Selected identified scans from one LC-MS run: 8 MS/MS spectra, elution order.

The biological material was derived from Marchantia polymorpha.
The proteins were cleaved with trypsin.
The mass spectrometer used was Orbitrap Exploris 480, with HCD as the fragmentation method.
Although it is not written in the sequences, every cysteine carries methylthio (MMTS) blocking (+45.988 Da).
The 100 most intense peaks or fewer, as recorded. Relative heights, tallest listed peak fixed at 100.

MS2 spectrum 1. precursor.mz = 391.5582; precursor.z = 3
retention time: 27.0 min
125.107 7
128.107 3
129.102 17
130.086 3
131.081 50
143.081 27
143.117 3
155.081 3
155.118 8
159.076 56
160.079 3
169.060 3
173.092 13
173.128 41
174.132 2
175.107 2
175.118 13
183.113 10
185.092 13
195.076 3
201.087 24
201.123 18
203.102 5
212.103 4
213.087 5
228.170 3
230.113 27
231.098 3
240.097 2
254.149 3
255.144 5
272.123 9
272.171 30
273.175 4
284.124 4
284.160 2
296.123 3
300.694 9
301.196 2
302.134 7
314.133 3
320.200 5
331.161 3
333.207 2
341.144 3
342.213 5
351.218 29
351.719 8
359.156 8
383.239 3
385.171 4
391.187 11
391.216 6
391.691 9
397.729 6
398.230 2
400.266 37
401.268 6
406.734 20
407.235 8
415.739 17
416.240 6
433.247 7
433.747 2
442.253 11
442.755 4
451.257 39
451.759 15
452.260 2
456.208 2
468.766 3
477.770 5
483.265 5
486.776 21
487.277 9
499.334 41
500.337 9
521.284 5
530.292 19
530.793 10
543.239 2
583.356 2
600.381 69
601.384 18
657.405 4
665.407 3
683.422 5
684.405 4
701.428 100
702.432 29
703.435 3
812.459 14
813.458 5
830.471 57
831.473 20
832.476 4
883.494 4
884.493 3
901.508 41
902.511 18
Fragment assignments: 175.118 is y(1), 272.171 is y(2), 400.266 is y(3), 499.334 is y(4), 600.381 is y(5), 300.694 is y(5)^2, 701.428 is y(6), 351.218 is y(6)^2, 830.471 is y(7), 415.739 is y(7)^2, 486.776 is y(9)^2, 530.292 is y(10)^2, 201.123 is b(2), 255.144 is y(2)-17, 383.239 is y(3)-17, 583.356 is y(5)-17, 683.422 is y(6)-18, 684.405 is y(6)-17, 342.213 is y(6)-18^2, 812.459 is y(7)-18, 406.734 is y(7)-18^2, 477.770 is y(9)-18^2, 521.284 is y(10)-18^2, 183.113 is b(2)-18, 254.149 is b(3)-18, 883.494 is b(9)-18, 173.128 is a(2), 131.081 is internal SA-28, 143.081 is internal AA, 159.076 is internal SA, 173.092 is internal AE-28, 175.107 is internal TT-28, 185.092 is internal TT-18, 201.087 is internal AE, 203.102 is internal TT, 212.103 is internal SAA-18, 213.087 is internal ET-18, 228.170 is internal VK, 230.113 is internal SAA, 231.098 is internal ET, 272.123 is internal AAE, 284.124 is internal AET-18, 302.134 is internal AET, 359.156 is internal SAAE, 160.079 is internal SA isotope, 174.132 is a(2) isotope, 273.175 is y(2) isotope, 301.196 is y(5)^2 isotope, 351.719 is y(6)^2 isotope, 401.268 is y(3) isotope, 407.235 is y(7)-18^2 isotope, 416.240 is y(7)^2 isotope, 487.277 is y(9)^2 isotope, 500.337 is y(4) isotope, 530.793 is y(10)^2 isotope, 601.384 is y(5) isotope, 702.432 is y(6) isotope, 703.435 is y(6) 2nd isotope, 813.458 is y(7)-18 isotope, 831.473 is y(7) isotope, 832.476 is y(7) 2nd isotope, 884.493 is b(9)-18 isotope
Plausible peptides:
1. LSAAETTVKPR - 99%
Backbone bonds with an ion: 9 of 10 | Residues the ladder does not order: none

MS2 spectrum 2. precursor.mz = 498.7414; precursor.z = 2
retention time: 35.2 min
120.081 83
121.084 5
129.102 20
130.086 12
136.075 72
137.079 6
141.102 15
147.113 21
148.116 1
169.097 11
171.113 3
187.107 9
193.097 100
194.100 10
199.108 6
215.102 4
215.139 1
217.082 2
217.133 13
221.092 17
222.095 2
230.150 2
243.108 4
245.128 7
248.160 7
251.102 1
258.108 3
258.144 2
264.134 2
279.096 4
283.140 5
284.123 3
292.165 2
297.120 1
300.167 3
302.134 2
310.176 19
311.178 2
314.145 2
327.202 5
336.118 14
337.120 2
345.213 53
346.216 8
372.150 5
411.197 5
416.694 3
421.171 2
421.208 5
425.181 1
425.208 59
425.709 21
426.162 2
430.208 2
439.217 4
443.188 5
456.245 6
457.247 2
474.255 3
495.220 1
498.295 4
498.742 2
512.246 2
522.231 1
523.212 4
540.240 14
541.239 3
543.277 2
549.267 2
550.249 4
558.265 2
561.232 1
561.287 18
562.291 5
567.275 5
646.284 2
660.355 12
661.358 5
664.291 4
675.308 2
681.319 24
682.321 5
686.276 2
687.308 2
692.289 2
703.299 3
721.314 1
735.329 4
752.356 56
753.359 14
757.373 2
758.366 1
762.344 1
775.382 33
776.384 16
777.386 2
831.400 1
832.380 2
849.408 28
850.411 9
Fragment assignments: 147.113 is y(1), 310.176 is y(2), 439.217 is y(3), 567.275 is y(4), 681.319 is y(5), 752.356 is y(6), 849.408 is y(7), 425.208 is y(7)^2, 245.128 is b(2), 430.208 is b(4), 558.265 is b(5), 687.308 is b(6), 129.102 is y(1)-18, 130.086 is y(1)-17, 292.165 is y(2)-18, 421.208 is y(3)-18, 549.267 is y(4)-18, 550.249 is y(4)-17, 664.291 is y(5)-17, 735.329 is y(6)-17, 831.400 is y(7)-18, 832.380 is y(7)-17, 416.694 is y(7)-17^2, 217.133 is a(2), 498.742 is prec^2, 141.102 is internal PA-28, 169.097 is internal PA, 243.108 is internal NQ, 258.108 is internal QE, 283.140 is internal PAN, 314.145 is internal ANQ, 372.150 is internal NQE, 411.197 is internal PANQ, 421.171 is internal QEY, 443.188 is internal ANQE, 540.240 is internal PANQE, 703.299 is internal PANQEY, 120.081 is immonium F, 136.075 is immonium Y, 121.084 is immonium F isotope, 137.079 is immonium Y isotope, 148.116 is y(1) isotope, 311.178 is y(2) isotope, 425.709 is y(7)^2 isotope, 541.239 is internal PANQE isotope, 682.321 is y(5) isotope, 753.359 is y(6) isotope, 850.411 is y(7) isotope
Plausible peptides:
1. FPANQEYK - 99%
Backbone bonds with an ion: 7 of 7 | Protein match: Chlorophyll a-b binding protein, chloroplastic (AXG93_1440s1100, A0A176W1W6) | Organism: Marchantia polymorpha | Residues the ladder does not order: none

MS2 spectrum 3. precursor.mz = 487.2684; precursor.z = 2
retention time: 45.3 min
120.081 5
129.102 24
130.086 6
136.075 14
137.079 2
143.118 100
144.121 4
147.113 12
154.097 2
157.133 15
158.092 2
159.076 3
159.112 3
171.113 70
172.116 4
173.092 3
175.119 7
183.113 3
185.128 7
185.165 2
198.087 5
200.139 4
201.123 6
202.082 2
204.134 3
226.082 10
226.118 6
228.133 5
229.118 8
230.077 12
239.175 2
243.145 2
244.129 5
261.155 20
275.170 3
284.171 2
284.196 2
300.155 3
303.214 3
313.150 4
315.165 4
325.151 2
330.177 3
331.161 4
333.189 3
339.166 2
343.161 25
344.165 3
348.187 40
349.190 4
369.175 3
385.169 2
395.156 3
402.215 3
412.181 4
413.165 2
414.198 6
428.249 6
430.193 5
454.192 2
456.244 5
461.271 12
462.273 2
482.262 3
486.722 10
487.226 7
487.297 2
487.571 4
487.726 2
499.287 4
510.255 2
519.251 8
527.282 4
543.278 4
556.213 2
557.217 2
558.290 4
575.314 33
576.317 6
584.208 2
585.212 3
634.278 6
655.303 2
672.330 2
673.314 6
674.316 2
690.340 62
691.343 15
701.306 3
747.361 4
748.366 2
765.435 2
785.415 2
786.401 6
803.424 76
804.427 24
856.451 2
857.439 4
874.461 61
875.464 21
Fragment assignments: 147.113 is y(1), 261.155 is y(2), 348.187 is y(3), 461.271 is y(4), 575.314 is y(5), 690.340 is y(6), 803.424 is y(7), 402.215 is y(7)^2, 874.461 is y(8), 171.113 is b(2), 284.196 is b(3), 129.102 is y(1)-18, 130.086 is y(1)-17, 243.145 is y(2)-18, 244.129 is y(2)-17, 330.177 is y(3)-18, 331.161 is y(3)-17, 558.290 is y(5)-17, 672.330 is y(6)-18, 673.314 is y(6)-17, 785.415 is y(7)-18, 786.401 is y(7)-17, 856.451 is y(8)-18, 857.439 is y(8)-17, 143.118 is a(2), 157.133 is internal AL-28, 183.113 is internal LS-18, 185.128 is internal AL, 200.139 is internal NL-28, 201.123 is internal LS, 202.082 is internal SN, 228.133 is internal NL, 229.118 is internal LD, 230.077 is internal DN, 300.155 is internal ALD, 315.165 is internal NLS, 343.161 is internal LDN, 414.198 is internal ALDN, 430.193 is internal DNLS, 456.244 is internal LDNL, 144.121 is a(2) isotope, 172.116 is b(2) isotope, 344.165 is internal LDN isotope, 349.190 is y(3) isotope, 462.273 is y(4) isotope, 576.317 is y(5) isotope, 674.316 is y(6)-17 isotope, 691.343 is y(6) isotope, 804.427 is y(7) isotope, 875.464 is y(8) isotope
Plausible peptides:
1. VALDNLSNK - 99%
Backbone bonds with an ion: 8 of 8 | Residues the ladder does not order: none

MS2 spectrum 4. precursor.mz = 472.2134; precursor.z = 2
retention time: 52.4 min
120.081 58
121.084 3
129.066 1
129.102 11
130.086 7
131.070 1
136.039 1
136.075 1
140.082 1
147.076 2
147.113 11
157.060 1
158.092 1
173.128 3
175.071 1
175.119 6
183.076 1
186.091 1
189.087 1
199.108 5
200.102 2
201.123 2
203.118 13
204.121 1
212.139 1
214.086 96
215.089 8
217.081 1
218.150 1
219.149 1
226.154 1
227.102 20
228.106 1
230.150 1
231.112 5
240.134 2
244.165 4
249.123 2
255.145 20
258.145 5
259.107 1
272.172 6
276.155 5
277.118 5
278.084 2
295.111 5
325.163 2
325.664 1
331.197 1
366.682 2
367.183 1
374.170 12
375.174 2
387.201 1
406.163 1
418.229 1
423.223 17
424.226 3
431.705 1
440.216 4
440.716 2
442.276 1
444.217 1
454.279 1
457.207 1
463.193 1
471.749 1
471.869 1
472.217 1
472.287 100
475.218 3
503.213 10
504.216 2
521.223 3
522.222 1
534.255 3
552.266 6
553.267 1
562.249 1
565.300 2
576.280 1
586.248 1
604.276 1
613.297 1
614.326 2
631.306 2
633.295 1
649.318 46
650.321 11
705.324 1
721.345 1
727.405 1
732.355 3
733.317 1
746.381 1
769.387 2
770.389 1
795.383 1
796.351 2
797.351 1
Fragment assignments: 147.113 is y(1), 276.155 is y(2), 423.223 is y(3), 552.266 is y(4), 649.318 is y(5), 325.163 is y(5)^2, 796.351 is y(6), 295.111 is b(2), 129.102 is y(1)-18, 130.086 is y(1)-17, 258.145 is y(2)-18, 534.255 is y(4)-18, 631.306 is y(5)-18, 732.355 is y(6)-64, 231.112 is b(2)-64, 457.207 is b(4)-64, 604.276 is b(5)-64, 733.317 is b(6)-64, 440.216 is prec-64^2, 472.217 is prec^2, 374.170 is internal PEF, 406.163 is internal EFE, 503.213 is internal PEFE, 120.081 is immonium F, 121.084 is immonium F isotope, 325.664 is y(5)^2 isotope, 375.174 is internal PEF isotope, 424.226 is y(3) isotope, 440.716 is prec-64^2 isotope, 504.216 is internal PEFE isotope, 553.267 is y(4) isotope, 650.321 is y(5) isotope, 797.351 is y(6) isotope
Plausible peptides:
1. FM[+15.9949]PEFEK - 99%
Backbone bonds with an ion: 6 of 6 | Protein match: Peroxiredoxin (AXG93_903s1190, A0A176VZA8) | Organism: Marchantia polymorpha | Residues the ladder does not order: none

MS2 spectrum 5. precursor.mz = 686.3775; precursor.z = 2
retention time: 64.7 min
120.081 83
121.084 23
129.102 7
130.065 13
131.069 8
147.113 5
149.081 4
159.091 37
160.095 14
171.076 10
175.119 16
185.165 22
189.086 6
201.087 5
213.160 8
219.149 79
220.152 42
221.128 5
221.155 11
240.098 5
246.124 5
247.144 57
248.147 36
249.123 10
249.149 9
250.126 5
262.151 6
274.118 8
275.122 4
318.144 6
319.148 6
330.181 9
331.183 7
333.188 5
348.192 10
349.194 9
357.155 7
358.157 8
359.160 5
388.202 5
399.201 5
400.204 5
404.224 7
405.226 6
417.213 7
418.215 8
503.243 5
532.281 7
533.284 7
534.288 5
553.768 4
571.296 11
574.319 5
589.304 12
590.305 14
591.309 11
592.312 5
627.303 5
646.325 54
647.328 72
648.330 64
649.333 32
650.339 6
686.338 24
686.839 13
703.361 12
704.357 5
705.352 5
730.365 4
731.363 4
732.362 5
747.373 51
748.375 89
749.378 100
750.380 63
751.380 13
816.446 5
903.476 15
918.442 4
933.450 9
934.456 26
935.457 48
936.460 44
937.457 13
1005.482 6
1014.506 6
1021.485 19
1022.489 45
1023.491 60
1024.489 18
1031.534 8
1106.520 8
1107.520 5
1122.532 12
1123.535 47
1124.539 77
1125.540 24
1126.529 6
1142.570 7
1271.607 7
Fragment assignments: 147.113 is y(1), 574.319 is y(5), 703.361 is y(6), 816.446 is y(7), 903.476 is y(8), 1031.534 is y(9), 213.160 is b(2), 129.102 is y(1)-18, 1014.506 is y(9)-17, 1142.570 is y(10)-17, 571.296 is y(10)-18^2, 185.165 is a(2)
Plausible peptides:
1. VIQQSIENELAK - 90%
Backbone bonds with an ion: 7 of 11 | Protein match: Clp R domain-containing protein (AXG93_2528s1600, A0A176WPN8) | Organism: Marchantia polymorpha | Residues the ladder does not order: V1-I2, N8-A11

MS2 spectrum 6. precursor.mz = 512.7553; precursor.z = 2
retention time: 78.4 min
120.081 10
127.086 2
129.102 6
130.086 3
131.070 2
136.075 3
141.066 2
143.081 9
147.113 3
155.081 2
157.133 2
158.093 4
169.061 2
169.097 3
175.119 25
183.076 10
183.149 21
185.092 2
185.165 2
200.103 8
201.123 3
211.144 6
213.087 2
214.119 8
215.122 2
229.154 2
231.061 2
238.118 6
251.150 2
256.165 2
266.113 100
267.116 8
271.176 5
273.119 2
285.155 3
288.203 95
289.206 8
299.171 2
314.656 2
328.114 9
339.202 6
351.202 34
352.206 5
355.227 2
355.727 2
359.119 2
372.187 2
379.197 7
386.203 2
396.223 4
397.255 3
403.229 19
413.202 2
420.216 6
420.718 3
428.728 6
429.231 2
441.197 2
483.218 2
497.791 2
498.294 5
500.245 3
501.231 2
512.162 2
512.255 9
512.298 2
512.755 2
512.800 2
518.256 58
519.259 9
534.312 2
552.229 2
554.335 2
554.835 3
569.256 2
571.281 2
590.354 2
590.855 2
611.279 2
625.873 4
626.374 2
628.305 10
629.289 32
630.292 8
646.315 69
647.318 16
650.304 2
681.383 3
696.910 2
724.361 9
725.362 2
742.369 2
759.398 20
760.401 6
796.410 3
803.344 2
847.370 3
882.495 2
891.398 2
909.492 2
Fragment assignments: 175.119 is y(1), 288.203 is y(2), 403.229 is y(3), 518.256 is y(4), 646.315 is y(5), 759.398 is y(6), 428.728 is y(7)^2, 169.061 is b(2), 266.113 is b(3), 379.197 is b(4), 158.093 is y(1)-17, 271.176 is y(2)-17, 386.203 is y(3)-17, 500.245 is y(4)-18, 501.231 is y(4)-17, 628.305 is y(5)-18, 629.289 is y(5)-17, 314.656 is y(5)-18^2, 742.369 is y(6)-17, 420.216 is y(7)-17^2, 141.066 is a(2), 238.118 is a(3), 351.202 is a(4), 512.755 is prec^2, 127.086 is internal GP-28, 155.081 is internal GP, 183.149 is internal PL-28, 211.144 is internal PL, 231.061 is internal DD, 339.202 is internal PLQ, 359.119 is internal QDD, 396.223 is internal GPLQ, 569.256 is internal PLQDD, 267.116 is b(3) isotope, 289.206 is y(2) isotope, 352.206 is a(4) isotope, 420.718 is y(7)-17^2 isotope, 429.231 is y(7)^2 isotope, 519.259 is y(4) isotope, 630.292 is y(5)-17 isotope, 647.318 is y(5) isotope, 760.401 is y(6) isotope
Plausible peptides:
1. [-17.0265]-QGPLQDDLR - 99%
Backbone bonds with an ion: 7 of 8 | Residues the ladder does not order: Q1-G2

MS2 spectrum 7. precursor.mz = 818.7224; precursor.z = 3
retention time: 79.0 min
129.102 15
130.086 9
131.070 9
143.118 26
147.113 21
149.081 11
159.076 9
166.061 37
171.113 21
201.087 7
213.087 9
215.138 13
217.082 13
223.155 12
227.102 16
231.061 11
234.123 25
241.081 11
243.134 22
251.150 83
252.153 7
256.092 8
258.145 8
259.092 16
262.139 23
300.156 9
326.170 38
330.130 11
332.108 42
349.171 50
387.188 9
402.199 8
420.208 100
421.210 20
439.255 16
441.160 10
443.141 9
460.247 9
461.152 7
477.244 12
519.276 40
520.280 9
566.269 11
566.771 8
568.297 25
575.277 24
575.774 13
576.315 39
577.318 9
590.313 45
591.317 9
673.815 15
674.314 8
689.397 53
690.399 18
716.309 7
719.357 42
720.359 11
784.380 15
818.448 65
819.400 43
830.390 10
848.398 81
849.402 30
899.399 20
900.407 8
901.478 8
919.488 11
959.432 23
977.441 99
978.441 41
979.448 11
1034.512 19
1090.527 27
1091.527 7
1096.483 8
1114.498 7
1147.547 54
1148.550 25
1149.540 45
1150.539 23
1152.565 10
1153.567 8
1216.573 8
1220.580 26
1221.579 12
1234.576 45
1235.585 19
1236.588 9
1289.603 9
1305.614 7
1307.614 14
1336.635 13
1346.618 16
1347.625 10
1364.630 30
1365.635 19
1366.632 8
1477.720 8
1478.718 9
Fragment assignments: 147.113 is y(1), 262.139 is y(2), 349.171 is y(3), 420.208 is y(4), 519.276 is y(5), 590.313 is y(6), 719.357 is y(7), 848.398 is y(8), 977.441 is y(9), 1090.527 is y(10), 1147.547 is y(11), 1234.576 is y(12), 1305.614 is y(13), 251.150 is b(2), 477.244 is b(4), 576.315 is b(5), 689.397 is b(6), 919.488 is b(8), 460.247 is b(8)^2, 1034.512 is b(9), 1149.540 is b(10), 575.277 is b(10)^2, 1220.580 is b(11), 1307.614 is b(12), 1364.630 is b(13), 1477.720 is b(14), 129.102 is y(1)-18, 130.086 is y(1)-17, 402.199 is y(4)-18, 830.390 is y(8)-18, 959.432 is y(9)-18, 1216.573 is y(12)-18, 901.478 is b(8)-18, 566.269 is b(10)-18^2, 1289.603 is b(12)-18, 1346.618 is b(13)-18, 673.815 is b(13)-18^2, 223.155 is a(2), 1336.635 is a(13), 143.118 is internal GL-28, 159.076 is internal AS, 171.113 is internal GL, 201.087 is internal EA, 215.138 is internal LE-28, 217.082 is internal TD, 227.102 is internal PE, 231.061 is internal DD, 241.081 is internal EE-18, 243.134 is internal LE, 258.145 is internal SGL, 259.092 is internal EE, 300.156 is internal GLE, 326.170 is internal PEV, 330.130 is internal EEA, 332.108 is internal TDD, 387.188 is internal SGLE, 439.255 is internal PEVL, 461.152 is internal ETDD, 568.297 is internal PEVLE, 252.153 is b(2) isotope, 421.210 is y(4) isotope, 520.280 is y(5) isotope, 566.771 is b(10)-18^2 isotope, 575.774 is b(10)^2 isotope, 577.318 is b(5) isotope, 591.317 is y(6) isotope, 674.314 is b(13)-18^2 isotope, 690.399 is b(6) isotope, 720.359 is y(7) isotope, 849.402 is y(8) isotope, 978.441 is y(9) isotope, 979.448 is y(9) 2nd isotope, 1091.527 is y(10) isotope, 1148.550 is y(11) isotope, 1150.539 is b(10) isotope, 1221.579 is b(11) isotope, 1235.585 is y(12) isotope, 1236.588 is y(12) 2nd isotope, 1347.625 is b(13)-18 isotope, 1365.635 is b(13) isotope, 1366.632 is b(13) 2nd isotope, 1478.718 is b(14) isotope
Plausible peptides:
1. IHPEVLETDDASGLEEEAVASDK - 99%
Backbone bonds with an ion: 19 of 22 | Residues the ladder does not order: I1-H2, P3-E4, E7-T8

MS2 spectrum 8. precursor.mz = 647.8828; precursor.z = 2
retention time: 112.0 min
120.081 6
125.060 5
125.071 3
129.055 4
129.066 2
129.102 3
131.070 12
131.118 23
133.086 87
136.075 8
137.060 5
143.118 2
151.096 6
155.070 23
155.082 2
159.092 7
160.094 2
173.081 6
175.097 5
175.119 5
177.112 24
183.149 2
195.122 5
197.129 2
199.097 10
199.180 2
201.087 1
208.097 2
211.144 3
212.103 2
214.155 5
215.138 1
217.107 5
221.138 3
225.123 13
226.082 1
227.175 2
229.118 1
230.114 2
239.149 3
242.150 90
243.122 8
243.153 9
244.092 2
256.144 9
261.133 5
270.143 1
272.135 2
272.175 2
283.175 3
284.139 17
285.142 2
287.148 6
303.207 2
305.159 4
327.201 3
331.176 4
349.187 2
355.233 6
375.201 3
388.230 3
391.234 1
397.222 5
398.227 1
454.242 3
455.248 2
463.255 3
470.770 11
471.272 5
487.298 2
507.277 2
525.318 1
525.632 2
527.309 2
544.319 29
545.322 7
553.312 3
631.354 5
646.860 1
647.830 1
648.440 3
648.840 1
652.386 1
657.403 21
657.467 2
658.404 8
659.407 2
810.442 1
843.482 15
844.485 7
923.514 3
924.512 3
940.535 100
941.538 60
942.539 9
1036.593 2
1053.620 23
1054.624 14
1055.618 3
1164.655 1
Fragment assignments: 175.119 is y(1), 388.230 is y(3), 487.298 is y(4), 544.319 is y(5), 657.403 is y(6), 843.482 is y(7), 940.535 is y(8), 470.770 is y(8)^2, 1053.620 is y(9), 527.309 is y(9)^2, 242.150 is b(2), 355.233 is b(3), 272.135 is y(2)-17, 923.514 is y(8)-17, 1036.593 is y(9)-17, 1164.655 is y(10)-17, 225.123 is b(2)-17, 214.155 is a(2), 183.149 is internal LP-28, 211.144 is internal LP, 256.144 is internal PW-28, 284.139 is internal PW, 397.222 is internal LPW, 454.242 is internal PWIG, 553.312 is internal PWIGV, 652.386 is internal PWIGVV, 159.092 is immonium W, 160.094 is immonium W isotope, 243.153 is b(2) isotope, 285.142 is internal PW isotope, 398.227 is internal LPW isotope, 455.248 is internal PWIG isotope, 471.272 is y(8)^2 isotope, 545.322 is y(5) isotope, 658.404 is y(6) isotope, 659.407 is y(6) 2nd isotope, 844.485 is y(7) isotope, 924.512 is y(8)-17 isotope, 941.538 is y(8) isotope, 942.539 is y(8) 2nd isotope, 1054.624 is y(9) isotope, 1055.618 is y(9) 2nd isotope
Plausible peptides:
1. LQLPWIGVVNR - 99%
Backbone bonds with an ion: 8 of 10 | Residues the ladder does not order: L1-Q2, V9-N10